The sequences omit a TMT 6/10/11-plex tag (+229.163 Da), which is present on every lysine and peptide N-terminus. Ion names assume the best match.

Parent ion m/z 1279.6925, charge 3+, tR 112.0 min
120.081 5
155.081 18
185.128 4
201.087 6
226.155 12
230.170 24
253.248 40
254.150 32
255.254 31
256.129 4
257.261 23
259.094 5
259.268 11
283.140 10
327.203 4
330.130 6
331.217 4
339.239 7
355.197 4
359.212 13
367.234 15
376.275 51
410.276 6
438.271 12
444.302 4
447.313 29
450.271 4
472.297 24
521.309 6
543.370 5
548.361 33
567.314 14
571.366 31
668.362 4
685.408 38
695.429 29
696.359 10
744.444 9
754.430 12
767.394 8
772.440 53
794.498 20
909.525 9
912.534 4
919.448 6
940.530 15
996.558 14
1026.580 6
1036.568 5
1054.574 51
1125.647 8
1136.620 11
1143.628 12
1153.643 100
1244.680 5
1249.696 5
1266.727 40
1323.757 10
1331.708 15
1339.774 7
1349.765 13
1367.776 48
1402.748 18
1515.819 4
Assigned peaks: 376.28 y1 +K; 447.31 y2 +A; 548.36 y3 +T; 695.43 y4 +F; 794.50 y5 +V; 909.53 y6 +D; 996.56 y7 +S; 1143.63 y8 +F; 1244.68 y9 +T; 1331.71 y10 +S; 1402.75 y11 +A; 1515.82 y12 +I; 359.21 b1 +E; 472.30 b2 +L; 571.37 b3 +V; 685.41 b4 +N; 772.44 b5 +S; 940.53 b7 +PA; 1054.57 b8 +N; 1153.64 b9 +V; 1266.73 b10 +L; 1367.78 b11 +T; 754.43 b5-H2O; 1036.57 b8-H2O; 1136.62 b9-NH3; 1249.70 b10-NH3; 1349.77 b11-H2O; 331.22 a1; 444.30 a2; 543.37 a3; 744.44 a5; 912.53 a7; 1026.58 a8; 1125.65 a9; 1339.77 a11; 155.08 PG internal; 185.13 LA internal; 201.09 AE internal; 254.15 PGV internal; 256.13 SPA internal; 259.09 EE internal; 283.14 PAN internal; 327.20 LVN internal; 330.13 AEE internal; 355.20 TPGV internal; 367.23 PGVL internal; 438.27 PGVLA internal; 567.31 PGVLAE internal; 120.08 imm(F); 230.17 whole tag
ID: ELVNSPANVLTPGVLAEEASTIASTFSDVFTAK
How sure: confident, 99%
PTMs: only the fixed ones
Theoretical neutral mass: 3836.0501 Da
Backbone bonds with an ion: 22 of 32
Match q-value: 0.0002
Source protein: Leucine aminopeptidase 1 (KIW84_010593, A0A9D4YLM9)
Protein's organism: Pisum sativum

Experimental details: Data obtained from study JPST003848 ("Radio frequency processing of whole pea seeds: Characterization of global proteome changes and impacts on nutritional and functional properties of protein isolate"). The sample material stems from Lathyrus oleraceus subsp. oleraceus. Conditions of this sample: material: seed protein isolate. Digestion: trypsin. MS used: Q Exactive.